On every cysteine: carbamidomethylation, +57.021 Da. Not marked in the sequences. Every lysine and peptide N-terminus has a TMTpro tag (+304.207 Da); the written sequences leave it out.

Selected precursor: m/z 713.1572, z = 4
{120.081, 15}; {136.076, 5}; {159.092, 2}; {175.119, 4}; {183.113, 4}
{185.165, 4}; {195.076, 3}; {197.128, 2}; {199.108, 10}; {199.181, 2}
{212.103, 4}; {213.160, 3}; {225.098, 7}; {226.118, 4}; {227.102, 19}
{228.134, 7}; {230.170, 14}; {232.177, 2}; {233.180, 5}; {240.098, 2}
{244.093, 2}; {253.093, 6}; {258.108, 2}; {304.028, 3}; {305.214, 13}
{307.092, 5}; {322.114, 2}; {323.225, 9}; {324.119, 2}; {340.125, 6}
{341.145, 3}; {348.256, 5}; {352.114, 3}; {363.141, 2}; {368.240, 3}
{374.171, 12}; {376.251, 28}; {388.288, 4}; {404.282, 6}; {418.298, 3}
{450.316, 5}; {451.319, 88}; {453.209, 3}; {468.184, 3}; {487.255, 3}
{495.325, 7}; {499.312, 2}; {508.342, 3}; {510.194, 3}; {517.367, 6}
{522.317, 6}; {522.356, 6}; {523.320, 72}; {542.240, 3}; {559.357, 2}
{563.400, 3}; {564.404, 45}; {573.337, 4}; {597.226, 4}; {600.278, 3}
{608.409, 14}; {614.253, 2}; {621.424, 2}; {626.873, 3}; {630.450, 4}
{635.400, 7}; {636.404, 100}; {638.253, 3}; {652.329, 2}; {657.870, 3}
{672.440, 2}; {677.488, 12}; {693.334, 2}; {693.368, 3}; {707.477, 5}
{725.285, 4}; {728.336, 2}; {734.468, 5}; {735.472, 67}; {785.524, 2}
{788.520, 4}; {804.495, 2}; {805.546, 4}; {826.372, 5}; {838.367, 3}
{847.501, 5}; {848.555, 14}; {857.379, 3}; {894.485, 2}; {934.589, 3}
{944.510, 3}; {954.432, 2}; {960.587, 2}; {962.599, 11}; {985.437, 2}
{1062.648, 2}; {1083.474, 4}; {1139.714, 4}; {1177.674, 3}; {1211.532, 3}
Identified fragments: y1 +K 451.319, y2 +I 564.404, y3 +L 677.488, y4 +Q 805.546, y5 +E 934.589, y6 +Q 1062.648, y7 +D 1177.674, y8^2+ +H 657.870, y13^2+ 944.510, b1 +A 376.251, b2 +F 523.320, b3 +I 636.404, b4 +V 735.472, b5 +L 848.555, b6 +N 962.599, b13^2+ 894.485, y4-NH3 788.520, a1 348.256, a2 495.325, a3 608.409, a4 707.477, int(IV-CO) 185.165, int(PE-CO) 199.108, int(NP) 212.103, int(IV) 213.160, int(SH) 225.098, int(PE) 227.102, int(LN) 228.134, int(QE-H2O) 240.098, int(DQ) 244.093, int(HD) 253.093, int(QE) 258.108, int(SHD-H2O) 322.114, int(SHD) 340.125, int(NPE) 341.145, int(PEF) 374.171, int(LSHD) 453.209, int(SHDQ) 468.184, int(PEFL) 487.255, int(HDQE) 510.194, imm F 120.081, tag ion 305.214
Interpretation: AFIVLNPEFLSHDQEQLIK
Certainty: very strong, 99%
Modifications: only the fixed ones
Molecular formula: C120[13C]14H211N27[15N]4O36
Bonds covered: 14 of 18
Taxon: Rattus norvegicus
Precursor neutral mass: 2848.600 Da

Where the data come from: Source species: Rattus norvegicus. Sample details: strain: Wistar (RjHan:WI), male; material: liver; fraction: 1. Peptides were generated by digestion with trypsin. The instrument was Q Exactive HF, and the fragmentation method was HCD.